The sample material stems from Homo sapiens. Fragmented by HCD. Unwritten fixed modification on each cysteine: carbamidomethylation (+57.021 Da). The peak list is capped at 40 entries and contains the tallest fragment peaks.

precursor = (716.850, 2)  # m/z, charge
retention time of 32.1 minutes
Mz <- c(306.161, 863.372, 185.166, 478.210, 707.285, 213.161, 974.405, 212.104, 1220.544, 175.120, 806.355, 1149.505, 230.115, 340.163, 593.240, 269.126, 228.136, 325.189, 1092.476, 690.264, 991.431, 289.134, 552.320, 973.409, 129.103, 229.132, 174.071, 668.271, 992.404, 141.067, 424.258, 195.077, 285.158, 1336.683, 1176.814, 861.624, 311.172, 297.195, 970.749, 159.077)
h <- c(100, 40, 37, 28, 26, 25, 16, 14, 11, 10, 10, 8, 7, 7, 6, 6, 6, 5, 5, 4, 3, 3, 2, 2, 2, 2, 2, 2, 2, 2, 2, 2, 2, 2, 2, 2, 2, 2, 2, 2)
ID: LVAGTQGVNDGDMR
Certainty: firm
Close rivals: -
PTMs: none
Formula: C57H97N19O22S
Protein match: Galectin-3-binding protein (LGALS3BP, Q08380)
Protein's organism: Homo sapiens
Precursor neutral mass: 1431.685 Da
Order taken from the database: L1-V2, G11-D12
Peak identities: 141.067 is int. GT-H2O | 159.077 is int. GT | 175.120 is y(1) | 185.166 is a(2) | 212.104 is int. TQ-H2O | 213.161 is b(2) | 228.136 is int. VAG | 230.115 is int. TQ | 285.158 is int. QGV | 289.134 is y(2)-NH3 | 306.161 is y(2) | 424.258 is b(5)-H2O | 478.210 is y(4) | 552.320 is b(6)-H2O | 593.240 is y(5) | 690.264 is y(6)-NH3 | 707.285 is y(6) | 806.355 is y(7) | 863.372 is y(8) | 973.409 is y(9)-H2O | 974.405 is y(9)-NH3 | 991.431 is y(9) | 1092.476 is y(10) | 1149.505 is y(11) | 1220.544 is y(12)